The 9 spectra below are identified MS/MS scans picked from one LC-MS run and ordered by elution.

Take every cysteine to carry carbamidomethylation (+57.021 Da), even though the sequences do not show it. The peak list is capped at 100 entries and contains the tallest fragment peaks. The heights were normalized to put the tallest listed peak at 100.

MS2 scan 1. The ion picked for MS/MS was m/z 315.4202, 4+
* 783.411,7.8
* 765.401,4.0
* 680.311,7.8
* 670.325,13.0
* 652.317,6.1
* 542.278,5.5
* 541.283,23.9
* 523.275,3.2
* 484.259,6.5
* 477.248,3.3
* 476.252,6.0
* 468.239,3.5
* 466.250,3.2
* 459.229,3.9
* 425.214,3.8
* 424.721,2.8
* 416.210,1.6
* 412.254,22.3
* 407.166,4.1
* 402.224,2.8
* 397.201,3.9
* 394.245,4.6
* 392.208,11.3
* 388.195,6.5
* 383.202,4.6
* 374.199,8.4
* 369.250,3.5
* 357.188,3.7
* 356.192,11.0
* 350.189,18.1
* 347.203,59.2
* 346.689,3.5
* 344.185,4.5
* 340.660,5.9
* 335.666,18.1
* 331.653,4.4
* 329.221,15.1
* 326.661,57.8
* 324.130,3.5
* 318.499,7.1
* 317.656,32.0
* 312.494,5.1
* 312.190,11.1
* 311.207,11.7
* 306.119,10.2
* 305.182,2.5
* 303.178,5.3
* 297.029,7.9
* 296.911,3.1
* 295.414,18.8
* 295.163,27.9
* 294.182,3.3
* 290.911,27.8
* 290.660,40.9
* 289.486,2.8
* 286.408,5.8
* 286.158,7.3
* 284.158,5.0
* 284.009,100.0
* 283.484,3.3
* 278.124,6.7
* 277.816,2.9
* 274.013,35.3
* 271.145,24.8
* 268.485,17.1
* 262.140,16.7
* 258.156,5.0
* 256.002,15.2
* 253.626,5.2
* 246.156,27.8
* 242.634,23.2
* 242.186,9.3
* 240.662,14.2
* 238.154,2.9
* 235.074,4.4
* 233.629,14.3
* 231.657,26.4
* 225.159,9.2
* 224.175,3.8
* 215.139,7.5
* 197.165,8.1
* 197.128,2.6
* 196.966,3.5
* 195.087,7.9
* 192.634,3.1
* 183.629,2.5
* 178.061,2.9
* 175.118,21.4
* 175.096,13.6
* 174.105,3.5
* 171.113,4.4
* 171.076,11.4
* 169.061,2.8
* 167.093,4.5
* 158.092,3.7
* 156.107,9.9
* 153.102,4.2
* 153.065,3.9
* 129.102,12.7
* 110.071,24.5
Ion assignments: 175.12 y1, 246.16 y2, 347.20 y3, 174.11 y3²⁺, 484.26 y4, 242.63 y4²⁺, 541.28 y5, 271.15 y5²⁺, 670.33 y6, 335.67 y6²⁺, 783.41 y7, 392.21 y7²⁺, 242.19 b2, 329.22 b3, 476.25 b4, 158.09 y1-NH3, 466.25 y4-H2O, 233.63 y4-H2O²⁺, 523.28 y5-H2O, 262.14 y5-H2O²⁺, 652.32 y6-H2O, 326.66 y6-H2O²⁺, 765.40 y7-H2O, 383.20 y7-H2O²⁺, 224.18 b2-H2O, 225.16 b2-NH3, 311.21 b3-H2O, 312.19 b3-NH3, 156.11 b3-H2O²⁺, 412.25 b4-CH4SO, 459.23 b4-NH3, 167.09 int GH-CO, 195.09 int GH, 235.07 int SM(+15.99), 306.12 int EGH-H2O, 324.13 int EGH, 110.07 immonium H
Rank 1: KLSM(+15.99)LEGHTAR (0.99)
Calculated mass: 1257.6500 Da; Explained intensity: 45%; Cleavages seen: 9 of 10; From protein: Fizzy-related protein homolog (FZR1, Q9UM11); Observed mass: 1257.652 Da

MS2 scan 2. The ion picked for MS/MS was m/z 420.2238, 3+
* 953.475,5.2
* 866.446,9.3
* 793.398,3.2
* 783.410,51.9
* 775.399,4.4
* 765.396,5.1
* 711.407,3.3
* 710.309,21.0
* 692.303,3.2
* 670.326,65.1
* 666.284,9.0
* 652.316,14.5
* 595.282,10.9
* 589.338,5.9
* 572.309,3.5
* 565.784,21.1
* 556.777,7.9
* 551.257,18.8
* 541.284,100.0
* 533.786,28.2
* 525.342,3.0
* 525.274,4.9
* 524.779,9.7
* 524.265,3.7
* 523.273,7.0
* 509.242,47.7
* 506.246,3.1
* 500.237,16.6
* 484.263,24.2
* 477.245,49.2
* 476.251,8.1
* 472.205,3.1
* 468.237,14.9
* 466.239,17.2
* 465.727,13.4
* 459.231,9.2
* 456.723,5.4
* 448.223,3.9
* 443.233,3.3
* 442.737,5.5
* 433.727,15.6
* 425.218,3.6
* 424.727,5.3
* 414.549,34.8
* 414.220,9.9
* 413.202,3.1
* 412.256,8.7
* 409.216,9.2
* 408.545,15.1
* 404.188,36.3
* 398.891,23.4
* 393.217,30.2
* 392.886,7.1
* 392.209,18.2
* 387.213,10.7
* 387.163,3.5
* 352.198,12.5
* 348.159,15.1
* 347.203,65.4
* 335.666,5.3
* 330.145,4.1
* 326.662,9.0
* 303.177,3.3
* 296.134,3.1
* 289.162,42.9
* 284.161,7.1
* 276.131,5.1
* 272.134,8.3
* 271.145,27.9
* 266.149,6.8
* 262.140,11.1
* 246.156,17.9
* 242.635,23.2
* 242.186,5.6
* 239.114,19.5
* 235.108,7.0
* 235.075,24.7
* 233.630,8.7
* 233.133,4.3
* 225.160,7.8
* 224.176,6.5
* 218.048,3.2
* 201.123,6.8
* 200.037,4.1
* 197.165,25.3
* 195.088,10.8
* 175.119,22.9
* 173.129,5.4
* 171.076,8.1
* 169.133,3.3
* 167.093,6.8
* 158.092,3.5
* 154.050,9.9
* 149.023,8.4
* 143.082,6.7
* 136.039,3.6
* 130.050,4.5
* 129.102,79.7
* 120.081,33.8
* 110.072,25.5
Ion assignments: 175.12 y1, 246.16 y2, 347.20 y3, 484.26 y4, 242.64 y4²⁺, 541.28 y5, 271.15 y5²⁺, 670.33 y6, 335.67 y6²⁺, 783.41 y7, 392.21 y7²⁺, 465.73 y8²⁺, 509.24 y9²⁺, 565.78 y10²⁺, 242.19 b2, 476.25 b4, 589.34 b5, 775.40 b7, 158.09 y1-NH3, 233.63 y4-H2O²⁺, 523.27 y5-H2O, 262.14 y5-H2O²⁺, 652.32 y6-H2O, 326.66 y6-H2O²⁺, 765.40 y7-H2O, 866.45 y8-CH4SO, 433.73 y8-CH4SO²⁺, 456.72 y8-H2O²⁺, 953.48 y9-CH4SO, 477.25 y9-CH4SO²⁺, 500.24 y9-H2O²⁺, 533.79 y10-CH4SO²⁺, 556.78 y10-H2O²⁺, 224.18 b2-H2O, 225.16 b2-NH3, 412.26 b4-CH4SO, 459.23 b4-NH3, 525.34 b5-CH4SO, 572.31 b5-NH3, 711.41 b7-CH4SO, 448.22 b8-NH3²⁺, 398.89 parent-CH4SO³⁺, 414.22 parent-H2O³⁺, 414.55 parent-NH3³⁺, 167.09 int GH-CO, 173.13 int LS-CO, 195.09 int GH, 201.12 int LS, 235.08 int SM(+15.99), 239.11 int HT, 296.13 int GHT, 330.15 int LSM(+15.99)-H2O, 348.16 int LSM(+15.99), 110.07 immonium H
Rank 1: KLSM(+15.99)LEGHTAR (0.99)
Calculated mass: 1257.6500 Da; Explained intensity: 64%; Cleavages seen: 10 of 10; From protein: Fizzy-related protein homolog (FZR1, Q9UM11); Observed mass: 1257.650 Da

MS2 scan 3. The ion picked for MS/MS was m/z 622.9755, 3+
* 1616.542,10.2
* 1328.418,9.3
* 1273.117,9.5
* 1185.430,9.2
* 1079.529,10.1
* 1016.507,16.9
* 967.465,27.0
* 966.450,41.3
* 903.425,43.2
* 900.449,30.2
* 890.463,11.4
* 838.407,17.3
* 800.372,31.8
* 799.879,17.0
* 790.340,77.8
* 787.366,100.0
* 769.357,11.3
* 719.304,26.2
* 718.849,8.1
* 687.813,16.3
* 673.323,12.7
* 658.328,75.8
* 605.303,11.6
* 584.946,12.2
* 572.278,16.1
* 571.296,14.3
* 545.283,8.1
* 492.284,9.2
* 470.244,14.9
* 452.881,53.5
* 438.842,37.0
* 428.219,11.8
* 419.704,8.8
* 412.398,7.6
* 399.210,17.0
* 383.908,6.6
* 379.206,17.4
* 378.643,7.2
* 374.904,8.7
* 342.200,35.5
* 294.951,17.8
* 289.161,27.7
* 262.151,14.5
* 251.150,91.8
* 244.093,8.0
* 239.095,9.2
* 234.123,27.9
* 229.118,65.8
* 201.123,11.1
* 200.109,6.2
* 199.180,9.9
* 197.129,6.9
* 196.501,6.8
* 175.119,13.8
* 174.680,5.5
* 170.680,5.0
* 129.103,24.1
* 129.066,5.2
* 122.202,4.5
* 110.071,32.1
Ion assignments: 175.12 y1, 262.15 y2, 399.21 y3, 200.11 y3²⁺, 470.24 y4, 571.30 y5, 658.33 y6, 787.37 y7, 900.45 y8, 572.28 y10²⁺, 687.81 y13²⁺, 584.95 y16³⁺, 251.15 b2, 379.21 b3, 492.28 b4, 838.41 b8, 419.70 b8²⁺, 966.45 b9, 1079.53 b10, 769.36 y7-H2O, 799.88 y15-NH3²⁺, 201.12 int LS, 244.09 int DQ, 110.07 immonium H
Rank 1: LHQLSGSDQLESTAHSR picked at isotope +1 (0.90)
Calculated mass: 1864.9028 Da; Explained intensity: 47%; Cleavages seen: 14 of 16; From protein: C-Jun-amino-terminal kinase-interacting protein 4 (SPAG9, O60271); Observed mass: 1865.905 Da (M+1 peak)

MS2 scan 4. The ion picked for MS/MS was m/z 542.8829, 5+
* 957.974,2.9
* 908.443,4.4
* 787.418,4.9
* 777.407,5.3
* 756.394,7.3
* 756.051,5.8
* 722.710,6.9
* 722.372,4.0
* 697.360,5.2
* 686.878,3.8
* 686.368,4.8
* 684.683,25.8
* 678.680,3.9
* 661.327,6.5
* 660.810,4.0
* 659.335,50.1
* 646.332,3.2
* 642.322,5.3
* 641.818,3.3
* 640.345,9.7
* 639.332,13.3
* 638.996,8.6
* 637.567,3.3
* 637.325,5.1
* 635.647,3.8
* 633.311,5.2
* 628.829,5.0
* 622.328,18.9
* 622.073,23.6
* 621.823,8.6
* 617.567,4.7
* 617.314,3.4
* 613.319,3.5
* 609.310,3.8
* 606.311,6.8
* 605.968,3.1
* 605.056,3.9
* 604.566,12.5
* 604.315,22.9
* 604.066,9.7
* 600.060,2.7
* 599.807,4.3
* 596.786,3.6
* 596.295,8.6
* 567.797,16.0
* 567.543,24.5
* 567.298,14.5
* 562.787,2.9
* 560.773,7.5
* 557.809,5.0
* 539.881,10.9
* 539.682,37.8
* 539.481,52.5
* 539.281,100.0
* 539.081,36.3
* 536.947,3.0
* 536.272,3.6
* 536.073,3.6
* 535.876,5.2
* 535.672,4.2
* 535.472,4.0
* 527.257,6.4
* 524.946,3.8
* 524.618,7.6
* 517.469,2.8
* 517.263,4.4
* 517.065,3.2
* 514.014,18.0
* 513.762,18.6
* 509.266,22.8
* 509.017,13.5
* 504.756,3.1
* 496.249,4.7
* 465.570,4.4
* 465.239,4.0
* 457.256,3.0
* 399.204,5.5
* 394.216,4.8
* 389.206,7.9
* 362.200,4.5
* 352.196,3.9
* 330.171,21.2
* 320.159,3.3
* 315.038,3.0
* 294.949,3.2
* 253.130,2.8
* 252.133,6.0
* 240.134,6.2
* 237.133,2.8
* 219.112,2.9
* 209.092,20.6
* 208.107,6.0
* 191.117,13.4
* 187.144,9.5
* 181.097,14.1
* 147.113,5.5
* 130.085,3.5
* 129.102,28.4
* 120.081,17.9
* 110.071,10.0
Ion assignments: 147.11 y1, 362.20 y3, 659.34 y6, 330.17 y6²⁺, 787.42 y7, 394.22 y7²⁺, 557.81 y10²⁺, 622.33 y11²⁺, 686.37 y12²⁺, 524.62 y14³⁺, 908.44 y16²⁺, 605.97 y16³⁺, 957.97 y17²⁺, 639.00 y17³⁺, 684.68 y18³⁺, 722.37 y19³⁺, 756.05 y20³⁺, 517.07 y23⁵⁺, 129.10 y1-H2O, 130.09 y1-NH3, 613.32 y11-H2O²⁺, 208.11 b2-H2O, 209.09 b2-NH3, 527.26 b5-H2O, 640.35 b6-H2O, 777.41 b7-H2O, 389.21 b7-H2O²⁺, 496.25 b9-H2O²⁺, 560.77 b10-H2O²⁺, 596.30 b11-H2O²⁺, 596.79 b11-NH3²⁺, 660.81 b12-H2O²⁺, 539.08 parent-H2O⁵⁺, 539.28 parent-NH3⁵⁺, 191.12 int AF-CO, 219.11 int AF, 237.13 int HV, 320.16 int AFT, 352.20 int TIH, 465.24 int IHVD, 110.07 immonium H, 120.08 immonium F, 517.26 y23⁵⁺ isotope, 517.47 y23⁵⁺ 2nd isotope, 539.48 parent-NH3⁵⁺ isotope, 539.68 parent-NH3⁵⁺ 2nd isotope, 539.88 parent-NH3⁵⁺ 3rd isotope, 639.33 y17³⁺ isotope, 722.71 y19³⁺ isotope
Rank 1: QPAFTIHVDEAEKEAQKKPAESQK picked at isotope +1 (0.90)
Calculated mass: 2708.3770 Da; Explained intensity: 62%; Cleavages seen: 14 of 23; From protein: Cyclin-A2 (CCNA2, P20248); Observed mass: 2709.378 Da (M+1 peak)

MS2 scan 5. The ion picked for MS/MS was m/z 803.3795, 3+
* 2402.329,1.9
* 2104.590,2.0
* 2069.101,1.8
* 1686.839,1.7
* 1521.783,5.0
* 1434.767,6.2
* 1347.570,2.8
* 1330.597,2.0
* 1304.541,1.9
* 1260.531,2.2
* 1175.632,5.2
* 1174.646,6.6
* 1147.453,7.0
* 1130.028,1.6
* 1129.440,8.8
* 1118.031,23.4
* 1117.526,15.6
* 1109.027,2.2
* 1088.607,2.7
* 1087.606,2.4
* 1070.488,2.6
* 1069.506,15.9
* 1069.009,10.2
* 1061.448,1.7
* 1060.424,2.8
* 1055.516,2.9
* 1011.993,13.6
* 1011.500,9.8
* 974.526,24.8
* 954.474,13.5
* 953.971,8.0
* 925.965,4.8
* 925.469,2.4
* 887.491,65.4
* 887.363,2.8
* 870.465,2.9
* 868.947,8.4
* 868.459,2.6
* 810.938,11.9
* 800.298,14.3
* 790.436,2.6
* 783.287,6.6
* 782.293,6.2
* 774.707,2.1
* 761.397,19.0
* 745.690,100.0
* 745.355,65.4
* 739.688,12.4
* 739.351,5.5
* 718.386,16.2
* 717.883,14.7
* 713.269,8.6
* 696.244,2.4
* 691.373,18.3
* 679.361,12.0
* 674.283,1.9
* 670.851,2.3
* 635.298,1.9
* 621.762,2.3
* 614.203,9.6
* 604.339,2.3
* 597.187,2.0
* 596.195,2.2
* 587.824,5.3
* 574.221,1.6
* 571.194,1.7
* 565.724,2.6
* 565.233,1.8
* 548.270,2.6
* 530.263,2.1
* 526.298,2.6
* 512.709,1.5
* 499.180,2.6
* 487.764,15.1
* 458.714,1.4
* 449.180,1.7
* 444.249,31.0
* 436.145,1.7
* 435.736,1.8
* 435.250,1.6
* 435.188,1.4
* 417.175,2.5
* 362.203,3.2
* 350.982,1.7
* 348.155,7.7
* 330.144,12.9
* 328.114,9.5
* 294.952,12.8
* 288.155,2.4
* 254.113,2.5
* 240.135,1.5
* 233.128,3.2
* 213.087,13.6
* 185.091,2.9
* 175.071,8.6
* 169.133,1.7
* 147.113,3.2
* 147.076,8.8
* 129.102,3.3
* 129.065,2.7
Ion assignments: 147.11 y1, 362.20 y3, 604.34 y5, 691.37 y6, 790.44 y7, 887.49 y8, 444.25 y8²⁺, 974.53 y9, 487.76 y9²⁺, 1087.61 y10, 1174.65 y11, 587.82 y11²⁺, 1434.77 y13, 717.88 y13²⁺, 1521.78 y14, 761.40 y14²⁺, 810.94 y15²⁺, 925.47 y17²⁺, 953.97 y18²⁺, 1011.50 y19²⁺, 1069.01 y20²⁺, 1117.53 y21²⁺, 745.36 y21³⁺, 175.07 b2, 129.10 y1-H2O, 870.47 y8-NH3, 435.25 y8-H2O²⁺, 435.74 y8-NH3²⁺, 1109.03 y21-NH3²⁺, 254.11 b3-H2O, 147.08 a2, 288.16 int SLS, 328.11 int PDD, 330.14 int SPY-H2O, 348.16 int SPY, 435.19 int SPYS, 499.18 int PDDGN, 526.30 int PVSNK, 548.27 int PYSLS, 614.20 int PDDGND, 718.39 y13²⁺ isotope, 745.69 y21³⁺ isotope, 925.97 y17²⁺ isotope, 954.47 y18²⁺ isotope, 1011.99 y19²⁺ isotope, 1069.51 y20²⁺ isotope, 1088.61 y10 isotope, 1118.03 y21²⁺ isotope
Rank 1: SSPDDGNDVSPYSLSPVSNKSQK (0.99)
Calculated mass: 2407.1139 Da; Explained intensity: 75%; Cleavages seen: 17 of 22; From protein: Fizzy-related protein homolog (FZR1, Q9UM11); Observed mass: 2407.117 Da

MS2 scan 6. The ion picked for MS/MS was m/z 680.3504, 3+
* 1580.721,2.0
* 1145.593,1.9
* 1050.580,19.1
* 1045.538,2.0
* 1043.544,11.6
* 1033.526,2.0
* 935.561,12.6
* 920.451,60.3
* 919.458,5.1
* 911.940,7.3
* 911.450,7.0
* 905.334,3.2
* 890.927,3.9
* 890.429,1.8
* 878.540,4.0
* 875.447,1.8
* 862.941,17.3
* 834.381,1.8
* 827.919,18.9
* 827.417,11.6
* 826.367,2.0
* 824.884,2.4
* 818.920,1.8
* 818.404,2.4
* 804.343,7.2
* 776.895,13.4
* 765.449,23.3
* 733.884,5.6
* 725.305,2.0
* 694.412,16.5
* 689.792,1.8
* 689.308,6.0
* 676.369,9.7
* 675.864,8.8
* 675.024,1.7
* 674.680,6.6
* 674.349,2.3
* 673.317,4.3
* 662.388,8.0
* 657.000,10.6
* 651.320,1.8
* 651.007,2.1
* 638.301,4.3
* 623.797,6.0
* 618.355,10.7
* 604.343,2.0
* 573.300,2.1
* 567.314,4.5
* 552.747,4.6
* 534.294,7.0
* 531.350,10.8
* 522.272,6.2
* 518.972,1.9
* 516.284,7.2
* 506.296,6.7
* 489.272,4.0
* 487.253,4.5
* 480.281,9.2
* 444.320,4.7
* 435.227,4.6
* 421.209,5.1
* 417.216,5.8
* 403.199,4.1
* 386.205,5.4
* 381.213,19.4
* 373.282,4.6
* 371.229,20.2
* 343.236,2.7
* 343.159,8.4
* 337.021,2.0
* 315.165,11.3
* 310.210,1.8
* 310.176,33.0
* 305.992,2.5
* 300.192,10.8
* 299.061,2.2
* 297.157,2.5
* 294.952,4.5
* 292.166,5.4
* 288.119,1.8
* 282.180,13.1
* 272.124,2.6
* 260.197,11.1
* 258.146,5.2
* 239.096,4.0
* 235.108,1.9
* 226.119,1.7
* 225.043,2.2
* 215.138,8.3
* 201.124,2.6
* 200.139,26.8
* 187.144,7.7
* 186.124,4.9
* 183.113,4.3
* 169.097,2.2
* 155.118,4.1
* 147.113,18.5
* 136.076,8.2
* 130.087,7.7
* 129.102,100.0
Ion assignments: 147.11 y1, 260.20 y2, 373.28 y3, 187.14 y3²⁺, 444.32 y4, 531.35 y5, 694.41 y6, 765.45 y7, 878.54 y8, 935.56 y9, 1050.58 y10, 618.36 y12²⁺, 675.86 y13²⁺, 776.90 y15²⁺, 827.42 y16²⁺, 862.94 y17²⁺, 920.45 y18²⁺, 200.14 b2, 315.17 b3, 386.21 b4, 487.25 b5, 689.31 b7, 804.34 b8, 552.75 b11²⁺, 673.32 b14²⁺, 890.43 b18²⁺, 129.10 y1-H2O, 130.09 y1-NH3, 818.40 y16-H2O²⁺, 818.92 y16-NH3²⁺, 911.45 y18-H2O²⁺, 911.94 y18-NH3²⁺, 183.11 b2-NH3, 297.16 b3-H2O, 824.88 b17-H2O²⁺, 674.35 parent-H2O³⁺, 674.68 parent-NH3³⁺, 186.12 int GK, 235.11 int AY, 288.12 int DAT, 435.23 int LAYS, 136.08 immonium Y, 676.37 y13²⁺ isotope, 827.92 y16²⁺ isotope
Rank 1: AKDATSDN(+0.98)GKDGLAYSALLK (0.99)
Calculated mass: 2038.0219 Da; Explained intensity: 63%; Cleavages seen: 16 of 19; From protein: Fizzy-related protein homolog (FZR1, Q9UM11); Observed mass: 2038.029 Da

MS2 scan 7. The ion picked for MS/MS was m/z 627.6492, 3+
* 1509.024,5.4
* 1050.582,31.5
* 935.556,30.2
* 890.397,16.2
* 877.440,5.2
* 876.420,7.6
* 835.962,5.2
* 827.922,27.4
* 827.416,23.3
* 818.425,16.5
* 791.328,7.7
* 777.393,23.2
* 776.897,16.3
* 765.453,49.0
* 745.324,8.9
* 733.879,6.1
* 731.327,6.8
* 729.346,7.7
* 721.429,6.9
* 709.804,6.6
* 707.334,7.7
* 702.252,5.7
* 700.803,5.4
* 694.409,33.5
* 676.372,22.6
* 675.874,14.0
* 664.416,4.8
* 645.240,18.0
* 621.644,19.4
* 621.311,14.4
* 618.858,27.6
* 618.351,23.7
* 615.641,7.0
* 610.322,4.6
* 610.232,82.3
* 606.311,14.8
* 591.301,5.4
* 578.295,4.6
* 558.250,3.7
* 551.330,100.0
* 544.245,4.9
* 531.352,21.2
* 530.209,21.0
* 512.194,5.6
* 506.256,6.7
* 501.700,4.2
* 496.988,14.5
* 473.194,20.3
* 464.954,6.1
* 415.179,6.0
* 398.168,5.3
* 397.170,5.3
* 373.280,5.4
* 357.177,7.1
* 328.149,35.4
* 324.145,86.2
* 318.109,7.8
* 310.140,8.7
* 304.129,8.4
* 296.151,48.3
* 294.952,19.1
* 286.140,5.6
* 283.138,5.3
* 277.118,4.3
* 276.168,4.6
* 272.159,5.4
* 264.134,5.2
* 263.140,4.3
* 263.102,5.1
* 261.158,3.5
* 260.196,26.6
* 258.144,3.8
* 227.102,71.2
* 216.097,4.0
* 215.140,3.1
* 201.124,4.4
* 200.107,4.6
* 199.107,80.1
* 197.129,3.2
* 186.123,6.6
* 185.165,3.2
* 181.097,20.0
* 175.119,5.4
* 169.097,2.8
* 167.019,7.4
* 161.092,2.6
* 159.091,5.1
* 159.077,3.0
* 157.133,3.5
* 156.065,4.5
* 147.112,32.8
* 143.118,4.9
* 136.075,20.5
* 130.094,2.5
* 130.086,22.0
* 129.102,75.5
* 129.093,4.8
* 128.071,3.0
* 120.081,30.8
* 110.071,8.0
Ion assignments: 147.11 y1, 260.20 y2, 373.28 y3, 531.35 y5, 694.41 y6, 765.45 y7, 935.56 y9, 1050.58 y10, 618.35 y12²⁺, 129.10 y1-H2O, 130.09 y1-NH3, 621.64 parent-H2O³⁺, 272.16 int SAL, 286.14 int DGL, 357.18 int DGLA, 136.08 immonium Y, 618.86 y12²⁺ isotope
Rank 1: (+42.01)-DATSDNGKDGLAYSALLK (0.99)
Calculated mass: 1879.9163 Da; Explained intensity: 28%; Cleavages seen: 9 of 17; From protein: Fizzy-related protein homolog (FZR1, Q9UM11); Observed mass: 1879.926 Da

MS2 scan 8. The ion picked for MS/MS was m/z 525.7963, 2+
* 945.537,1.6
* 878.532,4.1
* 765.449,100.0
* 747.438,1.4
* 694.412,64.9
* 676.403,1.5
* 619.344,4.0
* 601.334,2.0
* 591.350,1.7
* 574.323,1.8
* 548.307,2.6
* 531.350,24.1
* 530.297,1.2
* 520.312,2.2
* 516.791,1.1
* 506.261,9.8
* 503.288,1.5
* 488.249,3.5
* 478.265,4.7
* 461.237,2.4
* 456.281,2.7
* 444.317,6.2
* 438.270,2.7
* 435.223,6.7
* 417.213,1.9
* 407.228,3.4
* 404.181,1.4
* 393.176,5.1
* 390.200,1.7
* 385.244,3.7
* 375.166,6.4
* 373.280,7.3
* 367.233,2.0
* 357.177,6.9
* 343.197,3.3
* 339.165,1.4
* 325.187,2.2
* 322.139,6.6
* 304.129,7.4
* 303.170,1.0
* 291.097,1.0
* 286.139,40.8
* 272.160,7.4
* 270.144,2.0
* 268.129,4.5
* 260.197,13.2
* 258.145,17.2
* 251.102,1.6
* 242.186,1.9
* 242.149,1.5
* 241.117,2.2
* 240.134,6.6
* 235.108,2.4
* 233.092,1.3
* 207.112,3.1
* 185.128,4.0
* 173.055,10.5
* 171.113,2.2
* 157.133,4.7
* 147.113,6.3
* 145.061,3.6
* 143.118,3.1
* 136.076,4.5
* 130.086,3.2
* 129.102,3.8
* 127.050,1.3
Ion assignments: 147.11 y1, 260.20 y2, 373.28 y3, 444.32 y4, 531.35 y5, 694.41 y6, 765.45 y7, 878.53 y8, 173.06 b2, 286.14 b3, 357.18 b4, 129.10 y1-H2O, 130.09 y1-NH3, 242.19 y2-H2O, 676.40 y6-H2O, 747.44 y7-H2O, 268.13 b3-H2O, 339.17 b4-H2O, 145.06 a2, 258.15 a3, 516.79 parent-H2O²⁺, 143.12 int GL-CO, 157.13 int LA-CO, 171.11 int GL, 185.13 int LA, 207.11 int AY-CO, 233.09 int YS-H2O, 235.11 int AY, 242.15 int GLA, 251.10 int YS, 272.16 int SAL, 304.13 int AYS-H2O, 322.14 int AYS, 385.24 int SALL, 393.18 int AYSA, 435.22 int LAYS, 136.08 immonium Y
Rank 1: DGLAYSALLK (0.99)
Calculated mass: 1049.5757 Da; Explained intensity: 83%; Cleavages seen: 8 of 9; From protein: Fizzy-related protein homolog (FZR1, Q9UM11); Observed mass: 1049.578 Da

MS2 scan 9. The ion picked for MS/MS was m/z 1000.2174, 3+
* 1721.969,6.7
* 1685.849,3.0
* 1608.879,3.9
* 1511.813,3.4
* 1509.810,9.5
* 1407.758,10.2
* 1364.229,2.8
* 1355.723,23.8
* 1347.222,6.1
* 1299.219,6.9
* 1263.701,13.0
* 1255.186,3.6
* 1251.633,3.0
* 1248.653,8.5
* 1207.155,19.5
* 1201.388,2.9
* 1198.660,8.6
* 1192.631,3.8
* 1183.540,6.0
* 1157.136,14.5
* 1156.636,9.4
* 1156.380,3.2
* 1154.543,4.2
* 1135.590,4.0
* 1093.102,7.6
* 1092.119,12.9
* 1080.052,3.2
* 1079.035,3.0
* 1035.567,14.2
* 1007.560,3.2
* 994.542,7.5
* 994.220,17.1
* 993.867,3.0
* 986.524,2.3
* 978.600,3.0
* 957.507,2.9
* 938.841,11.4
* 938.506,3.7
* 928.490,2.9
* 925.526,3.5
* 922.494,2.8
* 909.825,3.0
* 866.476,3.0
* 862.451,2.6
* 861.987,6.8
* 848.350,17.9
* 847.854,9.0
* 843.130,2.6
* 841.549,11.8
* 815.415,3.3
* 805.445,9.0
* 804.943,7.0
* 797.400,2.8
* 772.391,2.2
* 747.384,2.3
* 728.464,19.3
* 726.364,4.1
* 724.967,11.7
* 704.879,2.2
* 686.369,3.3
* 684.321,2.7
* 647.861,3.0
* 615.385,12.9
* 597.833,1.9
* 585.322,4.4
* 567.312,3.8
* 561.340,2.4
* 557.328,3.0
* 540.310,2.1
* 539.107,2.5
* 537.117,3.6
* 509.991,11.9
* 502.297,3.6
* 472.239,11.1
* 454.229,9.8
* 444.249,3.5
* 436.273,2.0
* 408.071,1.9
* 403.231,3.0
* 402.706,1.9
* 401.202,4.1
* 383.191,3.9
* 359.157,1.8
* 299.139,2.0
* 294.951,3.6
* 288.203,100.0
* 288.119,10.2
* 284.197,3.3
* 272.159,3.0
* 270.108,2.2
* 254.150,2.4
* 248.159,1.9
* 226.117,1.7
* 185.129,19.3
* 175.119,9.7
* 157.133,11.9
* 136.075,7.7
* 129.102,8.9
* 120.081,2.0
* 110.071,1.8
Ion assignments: 175.12 y1, 288.20 y2, 403.23 y3, 502.30 y4, 615.39 y5, 728.46 y6, 841.55 y7, 978.60 y8, 647.86 y11²⁺, 704.88 y13²⁺, 1509.81 y14, 1608.88 y15, 804.94 y15²⁺, 1721.97 y16, 925.53 y17²⁺, 1035.57 y19²⁺, 1092.12 y20²⁺, 1156.64 y21²⁺, 1207.16 y22²⁺, 1263.70 y23²⁺, 1299.22 y24²⁺, 938.51 y26³⁺, 185.13 b2, 272.16 b3, 401.20 b4, 472.24 b5, 585.32 b6, 686.37 b7, 815.42 b8, 928.49 b9, 1079.04 b21²⁺, 1135.59 b22²⁺, 1248.65 b24²⁺, 1355.72 b26²⁺, 1198.66 y22-NH3²⁺, 1255.19 y23-NH3²⁺, 254.15 b3-H2O, 383.19 b4-H2O, 454.23 b5-H2O, 567.31 b6-H2O, 797.40 b8-H2O, 1347.22 b26-NH3²⁺, 157.13 a2, 557.33 a6, 993.87 parent-H2O³⁺, 994.22 parent-NH3³⁺, 270.11 int SEA-H2O, 288.12 int SEA, 110.07 immonium H, 136.08 immonium Y, 805.45 y15²⁺ isotope, 938.84 y26³⁺ isotope, 1157.14 y21²⁺ isotope
Rank 1: ALSEALTELGYKIVTGGSDNHLILVDLR picked at isotope +1 (0.90)
Calculated mass: 2996.6183 Da; Explained intensity: 72%; Cleavages seen: 22 of 27; From protein: Serine hydroxymethyltransferase, cytosolic (SHMT1, P34896); Observed mass: 2997.630 Da (M+1 peak)

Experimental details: Sample origin: Homo sapiens. The proteins had been digested by trypsin. The experiment used HCD for fragmentation.